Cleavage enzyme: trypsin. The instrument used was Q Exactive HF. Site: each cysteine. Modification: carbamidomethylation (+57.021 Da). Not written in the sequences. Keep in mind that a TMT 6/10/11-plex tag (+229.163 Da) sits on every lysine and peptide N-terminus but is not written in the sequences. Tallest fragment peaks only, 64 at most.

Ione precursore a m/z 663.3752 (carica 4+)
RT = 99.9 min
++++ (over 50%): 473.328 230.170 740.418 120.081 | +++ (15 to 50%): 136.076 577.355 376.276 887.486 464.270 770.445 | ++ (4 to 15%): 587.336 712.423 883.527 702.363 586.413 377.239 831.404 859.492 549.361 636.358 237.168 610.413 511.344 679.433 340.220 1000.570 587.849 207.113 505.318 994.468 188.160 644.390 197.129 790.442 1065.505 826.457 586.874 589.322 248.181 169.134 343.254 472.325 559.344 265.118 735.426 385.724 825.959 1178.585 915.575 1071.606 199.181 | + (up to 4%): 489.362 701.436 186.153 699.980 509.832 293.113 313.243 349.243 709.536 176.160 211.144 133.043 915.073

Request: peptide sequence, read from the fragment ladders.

A neutral mass of 2649.472 Da follows from the precursor at m/z 663.3752 with charge 4+.

Take water plus a proton (19.018) as the start and read the y series from the C-terminus:
y1 376.276: +357.258 = K(+229.16)
y2 473.328: +97.052 = P
y3 586.413: +113.085 = L/I
y4 701.436: +115.023 = D
Final y -> MH+: 1949.04 = an unassigned stretch

b ladder, read from the N-terminal end, beginning with a proton (1.007):
b1 377.239: +376.232 = F with the terminal +229.16
b2 464.270: +87.031 = S
b3 577.355: +113.085 = L/I
b4 740.418: +163.063 = Y
b5 887.486: +147.068 = F
b6 1000.570: +113.084 = L/I
b7 1071.606: +71.036 = A

The complement of y 701.436 lies 878.44 from b 1071.606: an unassigned stretch

Partial sequence: FSLYFLA{878.44}DLPK. Each L may be isoleucine.

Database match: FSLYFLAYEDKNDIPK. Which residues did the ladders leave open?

878.44 = YEDK[TMT6plex]N (calculated 878.434)
The whole peptide comes to 2649.466 Da, against 2649.472 measured.

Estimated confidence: confident
Peak annotations: 120.081: imm F, 136.076: imm Y, 211.144: internal IP, 230.170: whole tag, 237.168: y(2)++, 265.118: internal YE-CO, 293.113: internal YE, 349.243: a(1), 376.276: y(1), 377.239: b(1), 464.270: b(2), 473.328: y(2), 549.361: a(3), 559.344: b(3)-H2O, 577.355: b(3), 586.413: y(3), 586.874: y(6)++, 587.336: internal DKN, 644.390: y(7)++, 701.436: y(4), 702.363: internal DKND, 712.423: a(4), 740.418: b(4), 790.442: y(9)++, 825.959: y(10)++, 826.457: y(10)++ 13C, 859.492: a(5), 887.486: b(5), 1000.570: b(6), 1071.606: b(7)